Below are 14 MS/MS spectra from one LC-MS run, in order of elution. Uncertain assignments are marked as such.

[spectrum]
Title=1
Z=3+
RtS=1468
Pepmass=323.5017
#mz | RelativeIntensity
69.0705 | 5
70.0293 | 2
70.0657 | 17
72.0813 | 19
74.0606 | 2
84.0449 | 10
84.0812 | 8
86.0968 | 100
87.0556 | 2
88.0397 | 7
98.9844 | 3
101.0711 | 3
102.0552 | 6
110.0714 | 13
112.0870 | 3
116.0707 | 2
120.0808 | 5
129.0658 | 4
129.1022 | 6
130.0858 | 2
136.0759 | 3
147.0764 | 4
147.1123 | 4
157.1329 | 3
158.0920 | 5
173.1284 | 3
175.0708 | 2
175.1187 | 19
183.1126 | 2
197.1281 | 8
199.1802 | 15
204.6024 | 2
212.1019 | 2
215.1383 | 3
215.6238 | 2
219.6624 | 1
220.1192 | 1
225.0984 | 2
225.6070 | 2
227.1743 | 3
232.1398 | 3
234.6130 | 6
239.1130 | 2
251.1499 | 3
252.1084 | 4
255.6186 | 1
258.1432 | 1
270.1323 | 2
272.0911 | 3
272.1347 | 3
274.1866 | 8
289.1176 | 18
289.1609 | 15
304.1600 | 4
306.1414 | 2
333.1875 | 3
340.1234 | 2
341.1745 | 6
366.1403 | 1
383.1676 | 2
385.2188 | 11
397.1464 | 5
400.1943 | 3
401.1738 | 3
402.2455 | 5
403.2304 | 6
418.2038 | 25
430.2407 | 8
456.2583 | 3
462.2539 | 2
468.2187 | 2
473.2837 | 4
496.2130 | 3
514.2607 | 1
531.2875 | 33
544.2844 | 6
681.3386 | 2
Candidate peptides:
* SSIHNPTGR | fairly confident
Modified residues: none
Monoisotopic mass: 967.4835 Da
Neutral mass: 967.483 Da
Termini: one end was not made by the enzyme
Marked peaks:
70.0657 imm(P)
74.0606 imm(T)
86.0968 imm(L/I)
87.0556 imm(N)
110.0714 imm(H)
112.0870 imm(R-NH3)
147.0764 a2+
158.0920 y1-NH3+
175.0708 b2+
175.1187 y1+
215.6238 y4++
232.1398 y2+
270.1323 b5++
333.1875 y3+
341.1745 y6++
430.2407 y4+
544.2844 y5+
681.3386 y6+

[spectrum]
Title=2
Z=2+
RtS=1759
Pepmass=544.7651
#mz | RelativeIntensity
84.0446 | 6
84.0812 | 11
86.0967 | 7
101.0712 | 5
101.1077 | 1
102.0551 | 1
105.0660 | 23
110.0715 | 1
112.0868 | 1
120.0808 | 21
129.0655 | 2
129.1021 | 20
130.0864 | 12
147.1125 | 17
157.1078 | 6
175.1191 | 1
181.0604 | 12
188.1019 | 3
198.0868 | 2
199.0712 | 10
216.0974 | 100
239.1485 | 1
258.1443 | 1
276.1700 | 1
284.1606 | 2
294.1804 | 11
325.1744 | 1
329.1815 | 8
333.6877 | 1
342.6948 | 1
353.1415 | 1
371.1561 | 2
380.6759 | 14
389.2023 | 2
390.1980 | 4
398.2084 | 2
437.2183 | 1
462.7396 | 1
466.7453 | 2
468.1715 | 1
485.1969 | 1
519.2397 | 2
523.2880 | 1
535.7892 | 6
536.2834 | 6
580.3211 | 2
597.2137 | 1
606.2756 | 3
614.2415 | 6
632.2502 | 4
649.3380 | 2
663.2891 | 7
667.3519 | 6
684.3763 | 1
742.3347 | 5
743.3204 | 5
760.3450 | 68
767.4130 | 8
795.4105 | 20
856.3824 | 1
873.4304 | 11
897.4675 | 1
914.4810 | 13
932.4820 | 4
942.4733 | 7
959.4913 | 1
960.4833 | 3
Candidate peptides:
* SQLPGSENEK | confident
Modified residues: none
Monoisotopic mass: 1087.5146 Da
Neutral mass: 1087.516 Da
Termini: one end was not made by the enzyme
Marked peaks:
84.0446 imm(E-H2O)
84.0812 imm(K-NH3)
86.0967 imm(L/I)
101.0712 imm(Q)
101.1077 imm(K)
102.0551 imm(E)
129.1021 y1-H2O+
130.0864 y1-NH3+
147.1125 y1+
188.1019 a2+
198.0868 b2-H2O+
199.0712 b2-NH3+
216.0974 b2+
258.1443 y2-H2O+
329.1815 b3+
371.1561 int(PGSE)
380.6759 y7++
390.1980 y3+
437.2183 y8++
485.1969 int(PGSEN)
519.2397 y4+
606.2756 y5+
614.2415 int(PGSENE)
663.2891 y6+
742.3347 y7-H2O+
743.3204 y7-NH3+
760.3450 y7+
873.4304 y8+

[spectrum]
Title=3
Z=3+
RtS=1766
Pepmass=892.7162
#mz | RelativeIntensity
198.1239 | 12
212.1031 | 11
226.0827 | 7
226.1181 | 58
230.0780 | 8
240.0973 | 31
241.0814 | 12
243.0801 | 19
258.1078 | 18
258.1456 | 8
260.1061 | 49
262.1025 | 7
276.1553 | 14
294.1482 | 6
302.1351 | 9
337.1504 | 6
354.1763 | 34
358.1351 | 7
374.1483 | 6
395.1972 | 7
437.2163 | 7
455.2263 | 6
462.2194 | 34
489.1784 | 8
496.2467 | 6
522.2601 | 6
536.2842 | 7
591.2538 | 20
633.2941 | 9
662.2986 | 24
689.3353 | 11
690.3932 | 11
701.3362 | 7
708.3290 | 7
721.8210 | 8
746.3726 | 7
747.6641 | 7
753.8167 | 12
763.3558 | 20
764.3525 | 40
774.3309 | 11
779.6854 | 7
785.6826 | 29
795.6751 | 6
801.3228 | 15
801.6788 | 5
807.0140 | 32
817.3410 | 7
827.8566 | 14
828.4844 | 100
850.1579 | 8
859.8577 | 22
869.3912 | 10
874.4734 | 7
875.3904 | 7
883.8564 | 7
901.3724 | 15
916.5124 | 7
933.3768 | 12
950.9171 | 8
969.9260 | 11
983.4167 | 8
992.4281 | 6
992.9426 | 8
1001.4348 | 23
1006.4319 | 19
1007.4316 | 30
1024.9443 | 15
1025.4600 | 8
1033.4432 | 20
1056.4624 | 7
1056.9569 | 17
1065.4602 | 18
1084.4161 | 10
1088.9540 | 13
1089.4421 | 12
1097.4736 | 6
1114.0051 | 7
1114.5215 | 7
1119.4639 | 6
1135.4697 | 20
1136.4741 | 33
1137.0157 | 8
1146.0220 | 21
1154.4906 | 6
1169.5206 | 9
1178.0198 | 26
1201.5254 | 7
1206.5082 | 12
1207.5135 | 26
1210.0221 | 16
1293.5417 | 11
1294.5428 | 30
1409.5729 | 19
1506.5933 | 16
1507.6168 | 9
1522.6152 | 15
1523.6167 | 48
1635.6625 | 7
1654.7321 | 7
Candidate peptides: unidentified
Neutral mass: 2675.127 Da

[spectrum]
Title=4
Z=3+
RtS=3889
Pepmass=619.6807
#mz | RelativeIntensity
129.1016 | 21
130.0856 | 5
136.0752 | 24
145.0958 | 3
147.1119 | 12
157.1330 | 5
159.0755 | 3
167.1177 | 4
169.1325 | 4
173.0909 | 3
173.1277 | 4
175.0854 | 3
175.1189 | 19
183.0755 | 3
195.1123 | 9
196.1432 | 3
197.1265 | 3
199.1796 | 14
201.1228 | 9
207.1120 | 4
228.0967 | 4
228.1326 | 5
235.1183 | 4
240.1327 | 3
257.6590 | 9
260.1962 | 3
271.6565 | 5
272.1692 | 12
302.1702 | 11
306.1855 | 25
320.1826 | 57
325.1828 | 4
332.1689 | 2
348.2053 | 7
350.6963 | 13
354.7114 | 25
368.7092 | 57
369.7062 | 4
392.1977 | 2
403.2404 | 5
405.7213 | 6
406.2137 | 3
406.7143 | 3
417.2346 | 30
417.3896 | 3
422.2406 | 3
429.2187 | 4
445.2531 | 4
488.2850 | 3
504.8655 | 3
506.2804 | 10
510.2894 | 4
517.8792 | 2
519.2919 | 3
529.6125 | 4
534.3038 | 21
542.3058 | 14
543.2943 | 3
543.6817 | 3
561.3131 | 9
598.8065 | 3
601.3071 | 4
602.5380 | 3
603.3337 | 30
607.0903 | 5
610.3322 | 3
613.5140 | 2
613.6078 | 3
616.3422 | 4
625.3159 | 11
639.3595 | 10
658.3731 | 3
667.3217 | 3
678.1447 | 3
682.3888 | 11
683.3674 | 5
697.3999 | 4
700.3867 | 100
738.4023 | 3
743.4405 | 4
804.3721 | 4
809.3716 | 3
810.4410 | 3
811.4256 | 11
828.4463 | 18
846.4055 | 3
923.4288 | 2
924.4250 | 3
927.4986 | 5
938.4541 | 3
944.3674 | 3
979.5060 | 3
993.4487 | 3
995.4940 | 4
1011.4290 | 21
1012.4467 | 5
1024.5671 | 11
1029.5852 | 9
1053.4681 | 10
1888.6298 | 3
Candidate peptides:
* PLHPPPPPPVQPPPHPR | confident
Modified residues: none
Monoisotopic mass: 1856.0210 Da
Neutral mass: 1856.020 Da
Marked peaks:
167.1177 int(PP-CO)
169.1325 int(PV-CO)
175.1189 y1+
195.1123 int(PP)
197.1265 int(PV)
228.1326 int(VQ)
235.1183 int(HP)
271.6565 b5++
272.1692 y2+
302.1702 y5++
320.1826 b6++
325.1828 int(PVQ)
332.1689 int(HPP)
348.2053 b3+
350.6963 y6++
368.7092 b7++
392.1977 y3-NH3+
406.2137 y7-NH3++
406.7143 y7-NH3++ M+1
417.2346 b8++
422.2406 int(PPVQ)
445.2531 b4+
488.2850 int(PPPPV)
506.2804 y4+
519.2919 int(PPPVQ)
542.3058 b5+
561.3131 y10++
603.3337 y5+
616.3422 int(PPPPVQ)
639.3595 b6+
683.3674 y6-NH3+
700.3867 y6+
811.4256 y7-NH3+
828.4463 y7+
1024.5671 y9+
1029.5852 b10+

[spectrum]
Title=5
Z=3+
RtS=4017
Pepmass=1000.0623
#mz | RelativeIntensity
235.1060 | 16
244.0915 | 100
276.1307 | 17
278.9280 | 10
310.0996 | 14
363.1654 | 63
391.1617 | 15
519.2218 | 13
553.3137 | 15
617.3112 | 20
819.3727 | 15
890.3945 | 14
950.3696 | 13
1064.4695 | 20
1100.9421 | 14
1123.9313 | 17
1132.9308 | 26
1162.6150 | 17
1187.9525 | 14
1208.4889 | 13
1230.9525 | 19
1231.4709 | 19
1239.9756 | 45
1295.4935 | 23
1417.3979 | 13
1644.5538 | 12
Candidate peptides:
* AGDFQSQWDDDAHEDESSSASDVM(+15.99)SHK selected as M+1 | fairly confident
Modified residues: oxidation on M24
Monoisotopic mass: 2996.1639 Da
Neutral mass: 2997.165 Da (M+1 peak)
Marked peaks:
244.0915 b3+
363.1654 a4+
391.1617 b4+
519.2218 b5+
553.3137 y5-CH4SO+
617.3112 y5+
819.3727 y7+
890.3945 y8+
1064.4695 y10+
1123.9313 y20-NH3++
1187.9525 y21-NH3++
1231.4709 b23-H2O++
1239.9756 y22++
1295.4935 y23-NH3++

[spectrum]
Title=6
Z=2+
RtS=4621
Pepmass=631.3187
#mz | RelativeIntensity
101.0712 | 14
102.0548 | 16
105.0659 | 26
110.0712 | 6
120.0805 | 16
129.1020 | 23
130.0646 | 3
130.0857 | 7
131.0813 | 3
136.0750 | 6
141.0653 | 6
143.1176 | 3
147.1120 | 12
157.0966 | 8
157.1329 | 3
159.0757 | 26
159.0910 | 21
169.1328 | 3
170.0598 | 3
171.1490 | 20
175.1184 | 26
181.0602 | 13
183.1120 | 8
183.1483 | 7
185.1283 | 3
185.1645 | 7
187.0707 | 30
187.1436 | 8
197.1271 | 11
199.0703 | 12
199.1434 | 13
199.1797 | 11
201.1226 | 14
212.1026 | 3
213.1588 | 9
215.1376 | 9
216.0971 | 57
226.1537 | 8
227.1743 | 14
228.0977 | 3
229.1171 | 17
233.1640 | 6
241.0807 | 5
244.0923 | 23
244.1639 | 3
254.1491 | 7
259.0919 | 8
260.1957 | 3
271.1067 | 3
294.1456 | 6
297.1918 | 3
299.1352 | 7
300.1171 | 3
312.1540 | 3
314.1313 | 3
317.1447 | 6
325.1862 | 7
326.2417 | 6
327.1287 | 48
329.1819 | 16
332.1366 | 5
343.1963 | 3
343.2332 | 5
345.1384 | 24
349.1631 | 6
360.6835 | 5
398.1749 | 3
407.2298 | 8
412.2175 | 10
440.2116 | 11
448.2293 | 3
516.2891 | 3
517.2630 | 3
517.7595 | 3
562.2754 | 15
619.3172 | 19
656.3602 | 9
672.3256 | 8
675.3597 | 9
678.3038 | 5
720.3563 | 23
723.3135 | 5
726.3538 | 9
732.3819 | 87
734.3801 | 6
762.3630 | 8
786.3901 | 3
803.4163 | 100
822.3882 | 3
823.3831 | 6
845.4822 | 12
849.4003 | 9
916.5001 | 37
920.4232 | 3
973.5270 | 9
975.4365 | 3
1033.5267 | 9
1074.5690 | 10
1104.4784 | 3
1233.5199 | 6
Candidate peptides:
* LDLASPEEYPK | fairly confident
Modified residues: none
Monoisotopic mass: 1260.6238 Da
Neutral mass: 1260.623 Da
Termini: one end was not made by the enzyme
Marked peaks:
102.0548 imm(E)
129.1020 y1-H2O+
130.0857 y1-NH3+
136.0750 imm(Y)
147.1120 y1+
201.1226 a2+
226.1537 y2-H2O+
229.1171 b2+
244.1639 y2+
407.2298 y3+
517.2630 y9++
726.3538 b7+
762.3630 y6+
849.4003 y7+
920.4232 y8+
1033.5267 y9+

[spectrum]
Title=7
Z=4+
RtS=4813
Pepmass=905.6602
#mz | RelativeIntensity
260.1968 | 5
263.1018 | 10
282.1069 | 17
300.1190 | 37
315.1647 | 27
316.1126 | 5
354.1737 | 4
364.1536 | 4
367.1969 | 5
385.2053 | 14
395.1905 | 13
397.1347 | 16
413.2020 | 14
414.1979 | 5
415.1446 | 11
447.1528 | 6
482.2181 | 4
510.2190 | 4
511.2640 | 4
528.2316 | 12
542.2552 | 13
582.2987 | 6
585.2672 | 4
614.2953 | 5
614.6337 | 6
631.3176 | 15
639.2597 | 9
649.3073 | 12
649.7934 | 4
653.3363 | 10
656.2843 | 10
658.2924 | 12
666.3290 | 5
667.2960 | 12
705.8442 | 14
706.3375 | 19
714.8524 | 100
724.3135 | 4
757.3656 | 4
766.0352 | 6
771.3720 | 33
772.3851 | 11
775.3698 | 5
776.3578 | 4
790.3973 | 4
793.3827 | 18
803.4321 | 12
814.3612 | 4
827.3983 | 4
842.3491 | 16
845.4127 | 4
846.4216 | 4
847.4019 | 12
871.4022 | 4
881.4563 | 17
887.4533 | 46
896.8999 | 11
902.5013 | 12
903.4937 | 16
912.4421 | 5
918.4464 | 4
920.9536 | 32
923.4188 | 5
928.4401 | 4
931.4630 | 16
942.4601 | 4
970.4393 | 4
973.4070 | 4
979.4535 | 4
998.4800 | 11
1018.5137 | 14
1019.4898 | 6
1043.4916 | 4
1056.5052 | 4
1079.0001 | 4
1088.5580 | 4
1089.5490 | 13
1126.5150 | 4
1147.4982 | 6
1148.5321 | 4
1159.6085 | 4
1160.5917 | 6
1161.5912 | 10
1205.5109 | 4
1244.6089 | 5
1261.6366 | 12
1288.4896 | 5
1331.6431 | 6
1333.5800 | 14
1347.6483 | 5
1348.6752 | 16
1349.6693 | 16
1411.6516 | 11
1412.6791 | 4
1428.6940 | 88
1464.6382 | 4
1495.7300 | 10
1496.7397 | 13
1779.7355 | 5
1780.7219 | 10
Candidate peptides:
* DFTKPQQC(+71.04)GAGEMAEDPDSIPSTQQPHAAHNQL | doubtful
Neutral mass: 3618.612 Da
Marked peaks:
263.1018 b2+
282.1069 int(PDS-H2O)
300.1190 int(PDS)
316.1126 int(AED)
364.1536 b3+
385.2053 int(SIPS)
413.2020 int(PDSI)
414.1979 b7-H2O++
415.1446 int(DPDS)
447.1528 int(MAED)
511.2640 y4+
542.2552 int(PSTQQ)
582.2987 y5+
614.2953 y17+++
614.6337 y17+++ M+1
653.3363 y6+
656.2843 int(PQQC(+71.04)GA)
658.2924 b12-H2O++
666.3290 y12++
667.2960 b12++
705.8442 y13-H2O++
706.3375 y13-NH3++
714.8524 y13++
724.3135 b13-NH3++
790.3973 y7+
827.3983 b7-H2O+
845.4127 b7+
846.4216 b7+ M+1
887.4533 y8+
912.4421 y17-NH3++
920.9536 y17++
998.4800 y9-NH3+
1244.6089 y11+
1331.6431 y12+
1333.5800 b12+
1411.6516 y13-NH3+
1428.6940 y13+
1464.6382 b13+
1779.7355 b16+

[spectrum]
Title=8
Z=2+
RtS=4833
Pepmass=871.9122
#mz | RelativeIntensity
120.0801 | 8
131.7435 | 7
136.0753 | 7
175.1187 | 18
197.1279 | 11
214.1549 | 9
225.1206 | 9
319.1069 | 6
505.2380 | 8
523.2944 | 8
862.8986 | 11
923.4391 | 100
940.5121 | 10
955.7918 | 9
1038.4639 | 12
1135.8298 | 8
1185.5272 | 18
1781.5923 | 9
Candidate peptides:
* QLNTTFDPE(+14.02)C(+57.02)PGPPR | tentative
Neutral mass: 1741.810 Da
Marked peaks:
120.0801 imm(F)
175.1187 y1+
214.1549 a2+
225.1206 b2-NH3+
523.2944 y5+
862.8986 prec-H2O++
923.4391 y8+
1038.4639 y9+
1185.5272 y10+

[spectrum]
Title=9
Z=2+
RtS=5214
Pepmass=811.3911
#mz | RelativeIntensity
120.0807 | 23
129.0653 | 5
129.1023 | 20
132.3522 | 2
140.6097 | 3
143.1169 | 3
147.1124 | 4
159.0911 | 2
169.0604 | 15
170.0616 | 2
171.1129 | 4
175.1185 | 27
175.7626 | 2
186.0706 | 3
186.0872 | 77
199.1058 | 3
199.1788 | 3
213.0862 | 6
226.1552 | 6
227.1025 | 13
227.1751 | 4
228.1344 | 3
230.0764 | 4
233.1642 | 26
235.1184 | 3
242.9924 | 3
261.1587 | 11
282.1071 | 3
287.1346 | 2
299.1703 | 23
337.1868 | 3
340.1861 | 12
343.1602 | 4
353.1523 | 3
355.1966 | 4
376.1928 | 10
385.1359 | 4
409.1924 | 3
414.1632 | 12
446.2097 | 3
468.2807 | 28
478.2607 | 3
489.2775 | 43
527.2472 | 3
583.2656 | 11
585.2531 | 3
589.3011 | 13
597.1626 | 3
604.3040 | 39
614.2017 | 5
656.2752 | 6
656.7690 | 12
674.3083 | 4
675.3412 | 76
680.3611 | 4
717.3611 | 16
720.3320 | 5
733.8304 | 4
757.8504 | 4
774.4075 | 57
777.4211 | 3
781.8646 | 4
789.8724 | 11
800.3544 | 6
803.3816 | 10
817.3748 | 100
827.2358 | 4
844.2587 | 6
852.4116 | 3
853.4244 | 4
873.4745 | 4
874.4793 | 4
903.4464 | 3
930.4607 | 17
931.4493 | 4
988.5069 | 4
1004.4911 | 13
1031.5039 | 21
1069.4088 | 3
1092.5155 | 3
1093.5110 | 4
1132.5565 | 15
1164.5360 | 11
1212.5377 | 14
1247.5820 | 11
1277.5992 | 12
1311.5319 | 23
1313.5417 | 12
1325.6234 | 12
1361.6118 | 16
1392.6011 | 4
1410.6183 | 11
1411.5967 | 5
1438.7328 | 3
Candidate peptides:
* FLNDTTLPHSC(+71.04)FR | leaning
Neutral mass: 1620.768 Da
Marked peaks:
120.0807 imm(F)
175.1185 y1+
233.1642 a2+
261.1587 b2+
343.1602 int(LND)
409.1924 y6++
583.2656 y4+
674.3083 b6-H2O+
800.3544 y6-NH3+
817.3748 y6+
930.4607 y7+
1031.5039 y8+
1132.5565 y9+
1247.5820 y10+
1361.6118 y11+

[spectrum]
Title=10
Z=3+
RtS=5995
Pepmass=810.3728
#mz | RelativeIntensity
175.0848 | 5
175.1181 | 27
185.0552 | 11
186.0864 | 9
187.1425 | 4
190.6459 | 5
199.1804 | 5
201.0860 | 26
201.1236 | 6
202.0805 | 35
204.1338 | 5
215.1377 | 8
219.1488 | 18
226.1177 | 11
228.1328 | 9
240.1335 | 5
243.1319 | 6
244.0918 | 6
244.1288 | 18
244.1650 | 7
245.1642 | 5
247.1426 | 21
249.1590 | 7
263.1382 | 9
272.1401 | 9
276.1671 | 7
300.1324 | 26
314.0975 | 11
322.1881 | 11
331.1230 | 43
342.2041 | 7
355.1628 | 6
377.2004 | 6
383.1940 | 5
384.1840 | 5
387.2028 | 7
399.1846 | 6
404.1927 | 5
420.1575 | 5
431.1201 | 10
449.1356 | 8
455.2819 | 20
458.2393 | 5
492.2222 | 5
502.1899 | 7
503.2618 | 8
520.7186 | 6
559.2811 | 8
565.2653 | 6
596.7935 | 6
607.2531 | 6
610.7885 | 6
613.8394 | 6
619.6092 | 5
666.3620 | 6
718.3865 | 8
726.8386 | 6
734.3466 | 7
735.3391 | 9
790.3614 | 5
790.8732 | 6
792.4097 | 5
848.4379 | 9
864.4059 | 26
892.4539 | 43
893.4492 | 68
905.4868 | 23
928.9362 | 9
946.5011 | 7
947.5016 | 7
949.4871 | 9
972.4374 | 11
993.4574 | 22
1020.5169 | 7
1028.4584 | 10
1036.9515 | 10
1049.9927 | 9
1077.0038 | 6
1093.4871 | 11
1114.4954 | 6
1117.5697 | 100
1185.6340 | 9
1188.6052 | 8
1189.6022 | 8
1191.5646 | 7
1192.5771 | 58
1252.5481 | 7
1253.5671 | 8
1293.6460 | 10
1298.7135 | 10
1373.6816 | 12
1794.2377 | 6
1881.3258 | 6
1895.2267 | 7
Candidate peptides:
* SNELEEFKAEC(+57.02)E(+14.02)TLKDDTEK | tentative
* SNELEEFKAE(+14.02)C(+57.02)ETLKDDTEK | doubtful
* SNELEEFK(+14.02)AEC(+57.02)ETLKDDTEK | doubtful
The site of the modification is ambiguous.
Neutral mass: 2428.097 Da
Marked peaks (top candidate):
185.0552 b2-NH3+
202.0805 b2+
314.0975 b3-NH3+
331.1230 b3+
377.2004 y3+
492.2222 y4+
607.2531 y5+
726.8386 y12++
735.3391 y6+
790.8732 y13++
848.4379 y7+
864.4059 y14++
928.9362 y15++
949.4871 y8+
993.4574 y16++
1049.9927 y17++
1114.4954 y18++
1252.5481 y10+

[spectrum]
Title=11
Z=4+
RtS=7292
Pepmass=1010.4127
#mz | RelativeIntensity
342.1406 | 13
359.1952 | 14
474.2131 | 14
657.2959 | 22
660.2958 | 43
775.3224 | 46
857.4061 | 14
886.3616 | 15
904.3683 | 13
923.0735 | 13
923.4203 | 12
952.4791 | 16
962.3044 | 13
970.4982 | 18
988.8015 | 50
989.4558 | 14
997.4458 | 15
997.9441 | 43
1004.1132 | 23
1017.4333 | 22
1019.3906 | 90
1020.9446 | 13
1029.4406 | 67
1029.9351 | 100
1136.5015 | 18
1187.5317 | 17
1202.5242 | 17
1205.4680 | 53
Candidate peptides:
* NSSANNWDTGFGHPQAYQGPATGDDDEWDEDWDDPK selected as M+1 | tentative
Neutral mass: 4037.622 Da (M+1 peak)
Marked peaks:
342.1406 b4-H2O+
359.1952 y3+
474.2131 y4+
660.2958 y5+
775.3224 y6+
886.3616 y7-H2O+
904.3683 y7+
1019.3906 y8+
1205.4680 y9+

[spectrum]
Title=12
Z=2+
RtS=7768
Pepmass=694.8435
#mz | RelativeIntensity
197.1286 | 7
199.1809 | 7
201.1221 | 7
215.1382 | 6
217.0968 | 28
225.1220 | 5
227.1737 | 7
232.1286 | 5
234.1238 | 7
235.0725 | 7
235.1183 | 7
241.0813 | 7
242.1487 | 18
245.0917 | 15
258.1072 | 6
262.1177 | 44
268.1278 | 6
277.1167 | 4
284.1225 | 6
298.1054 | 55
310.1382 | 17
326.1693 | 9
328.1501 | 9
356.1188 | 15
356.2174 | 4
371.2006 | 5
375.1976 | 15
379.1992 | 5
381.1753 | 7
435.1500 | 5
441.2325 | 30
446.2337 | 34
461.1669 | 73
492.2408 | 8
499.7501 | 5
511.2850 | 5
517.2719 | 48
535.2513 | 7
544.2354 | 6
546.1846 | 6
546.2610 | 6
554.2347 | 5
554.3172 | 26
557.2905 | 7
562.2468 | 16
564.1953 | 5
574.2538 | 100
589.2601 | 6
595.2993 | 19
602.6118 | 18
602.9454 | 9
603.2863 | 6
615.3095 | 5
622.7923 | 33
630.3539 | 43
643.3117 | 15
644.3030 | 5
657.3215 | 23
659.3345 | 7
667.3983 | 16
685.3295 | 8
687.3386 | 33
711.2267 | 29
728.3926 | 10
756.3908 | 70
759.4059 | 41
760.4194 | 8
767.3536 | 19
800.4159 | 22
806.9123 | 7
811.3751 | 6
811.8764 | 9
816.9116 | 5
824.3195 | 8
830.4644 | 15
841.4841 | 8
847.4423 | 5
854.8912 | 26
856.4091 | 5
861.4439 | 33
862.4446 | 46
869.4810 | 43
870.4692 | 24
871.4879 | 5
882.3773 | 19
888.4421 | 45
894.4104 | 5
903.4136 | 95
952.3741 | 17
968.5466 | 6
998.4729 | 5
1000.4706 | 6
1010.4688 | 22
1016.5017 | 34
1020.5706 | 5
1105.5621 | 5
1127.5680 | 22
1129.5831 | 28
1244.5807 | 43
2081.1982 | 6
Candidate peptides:
* FNPTELIIYC(+47.98)K | fairly confident
Modified residues: trioxidation on C10
Monoisotopic mass: 1387.6694 Da
Neutral mass: 1387.672 Da
Marked peaks:
234.1238 a2+
245.0917 b2-NH3+
262.1177 b2+
298.1054 y2+
310.1382 int(PTE-H2O)
328.1501 int(PTE)
356.2174 int(ELI)
441.2325 int(PTEL)
461.1669 y3+
554.3172 int(PTELI)
574.2538 y4+
589.2601 b5+
667.3983 int(PTELII)
685.3295 b6-NH3+
687.3386 y5+
800.4159 y6+
1127.5680 y9+

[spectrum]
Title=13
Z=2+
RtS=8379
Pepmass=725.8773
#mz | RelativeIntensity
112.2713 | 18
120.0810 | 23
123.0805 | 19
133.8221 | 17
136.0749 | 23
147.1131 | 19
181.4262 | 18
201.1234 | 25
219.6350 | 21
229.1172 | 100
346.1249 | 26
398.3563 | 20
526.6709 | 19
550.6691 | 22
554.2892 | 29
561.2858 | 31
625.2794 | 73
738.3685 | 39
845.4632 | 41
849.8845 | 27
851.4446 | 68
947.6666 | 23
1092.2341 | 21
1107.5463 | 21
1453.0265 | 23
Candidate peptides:
* LDLEQLLTM(+15.99)ETK selected as M+1 | leaning
Neutral mass: 1449.740 Da (M+1 peak)
Marked peaks:
147.1131 y1+
201.1234 a2+
229.1172 b2+
561.2858 y5-CH4SO+
625.2794 y5+
738.3685 y6+
851.4446 y7+

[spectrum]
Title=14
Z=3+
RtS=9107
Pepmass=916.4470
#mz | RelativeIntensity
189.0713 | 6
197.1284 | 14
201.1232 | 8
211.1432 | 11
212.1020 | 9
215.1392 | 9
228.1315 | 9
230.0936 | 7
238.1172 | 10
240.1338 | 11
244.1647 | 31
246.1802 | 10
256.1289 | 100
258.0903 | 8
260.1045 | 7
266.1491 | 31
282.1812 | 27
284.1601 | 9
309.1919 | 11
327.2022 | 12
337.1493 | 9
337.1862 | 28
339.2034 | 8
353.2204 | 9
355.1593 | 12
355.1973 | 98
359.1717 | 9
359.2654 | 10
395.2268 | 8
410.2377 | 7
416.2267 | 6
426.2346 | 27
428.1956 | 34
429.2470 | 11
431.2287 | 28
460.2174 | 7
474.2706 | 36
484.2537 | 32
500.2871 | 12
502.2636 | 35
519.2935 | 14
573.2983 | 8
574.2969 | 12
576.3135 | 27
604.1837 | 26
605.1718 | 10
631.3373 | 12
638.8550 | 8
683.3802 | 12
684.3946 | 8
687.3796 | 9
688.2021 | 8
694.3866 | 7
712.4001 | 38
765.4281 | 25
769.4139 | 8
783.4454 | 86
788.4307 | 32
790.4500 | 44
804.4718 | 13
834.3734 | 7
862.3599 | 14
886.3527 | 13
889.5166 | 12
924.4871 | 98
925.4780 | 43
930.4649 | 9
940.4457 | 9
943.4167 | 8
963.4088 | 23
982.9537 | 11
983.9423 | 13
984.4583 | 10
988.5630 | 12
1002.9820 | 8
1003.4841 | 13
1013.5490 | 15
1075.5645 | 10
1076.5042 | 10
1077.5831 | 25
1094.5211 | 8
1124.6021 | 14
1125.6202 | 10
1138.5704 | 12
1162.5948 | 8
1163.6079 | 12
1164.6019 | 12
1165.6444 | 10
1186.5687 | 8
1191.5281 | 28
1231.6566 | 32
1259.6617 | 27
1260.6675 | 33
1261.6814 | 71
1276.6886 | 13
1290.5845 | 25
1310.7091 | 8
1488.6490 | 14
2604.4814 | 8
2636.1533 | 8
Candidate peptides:
* AMGISVPSPIVGNSFVDLTGE(+14.02)C(+57.02)EEPK | doubtful
* AMGISVPSPIVGNSFVDLTGEC(+57.02)E(+14.02)EPK | doubtful
The site of the modification is ambiguous.
Neutral mass: 2746.319 Da
Marked peaks (top candidate):
244.1647 y2+
260.1045 b3+
355.1973 y3-H2O+
460.2174 b5+
862.3599 y7+
963.4088 y8+
1002.9820 y18++
1003.4841 y18++ M+1
1076.5042 y9+
1191.5281 y10+
1290.5845 y11+

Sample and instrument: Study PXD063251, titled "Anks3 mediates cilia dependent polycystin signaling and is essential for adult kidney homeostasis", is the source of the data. organism=Mus musculus. Anti-Anks3 immunoprecipitation with Protein G magnetic beads; SDS-PAGE, 75 kDa band excised, in-gel reduction, alkylation and trypsin digestion; nanoACQUITY C18 nanoLC, Orbitrap HCD MS/MS, label-free quantitation, triplicate injections. Conditions of this sample: strain: Pkd1 flox/flox; Pax8rtTA; TetOCre; material: primary kidney cell culture; extract: anti-Anks3 immunoprecipitate, 75 kDa gel band. The protease here was trypsin. MS used: Q Exactive Plus.